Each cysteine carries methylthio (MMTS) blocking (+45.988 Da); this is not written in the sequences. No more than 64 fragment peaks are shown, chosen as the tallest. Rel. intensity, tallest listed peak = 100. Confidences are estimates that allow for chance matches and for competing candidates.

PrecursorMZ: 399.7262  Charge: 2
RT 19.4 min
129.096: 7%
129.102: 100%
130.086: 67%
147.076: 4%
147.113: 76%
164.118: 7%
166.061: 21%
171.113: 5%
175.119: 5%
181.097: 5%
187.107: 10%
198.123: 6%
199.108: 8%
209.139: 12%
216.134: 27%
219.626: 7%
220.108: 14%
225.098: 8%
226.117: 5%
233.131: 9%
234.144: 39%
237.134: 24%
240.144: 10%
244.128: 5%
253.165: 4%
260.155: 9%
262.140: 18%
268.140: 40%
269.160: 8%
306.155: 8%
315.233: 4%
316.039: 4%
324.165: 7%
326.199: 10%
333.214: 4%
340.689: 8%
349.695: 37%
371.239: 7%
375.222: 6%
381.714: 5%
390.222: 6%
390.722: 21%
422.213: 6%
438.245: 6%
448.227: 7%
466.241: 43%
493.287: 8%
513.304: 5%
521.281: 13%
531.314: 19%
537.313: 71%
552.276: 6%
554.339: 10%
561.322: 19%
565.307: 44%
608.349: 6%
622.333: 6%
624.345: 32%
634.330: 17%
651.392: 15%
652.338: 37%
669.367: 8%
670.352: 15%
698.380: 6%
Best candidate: (-17.03)-QRPTVSK
How sure: 90%
Could also be: nothing close
Chemical formula: C34H59N11O11
Theoretical neutral mass: 797.4396 Da
Precursor mass error: -2.1 ppm
Backbone bonds with an ion: 4 of 6
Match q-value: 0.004
Species: Marchantia polymorpha
Observed mass: 797.438 Da
Assignments: y1 (147.113); y2 (234.144); y3 (333.214); y5 (531.314); b2 (268.140); b4 (466.241); b5 (565.307); b6 (652.338); y1-18 (129.102); y1-17 (130.086); y2-18 (216.134); y5-18 (513.304); b4-18 (448.227); b6-18 (634.330); a2 (240.144); a4 (438.245); a5 (537.313); a6 (624.345); precursor-18^2 (390.722); internal PT-28 (171.113); internal PT-18 (181.097); internal VS (187.107); internal PT (199.108)
Probably co-isolated: VHSVIDK, charge 2, m/z 399.23; its peaks: b2 (237.134); y2 (262.140); b3 (324.165); y3 (375.222); y5 (561.322); y6 (698.380)

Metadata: Source organism: Marchantia polymorpha. Cleavage enzyme: trypsin. Instrument = Orbitrap Exploris 480; fragmentation = HCD.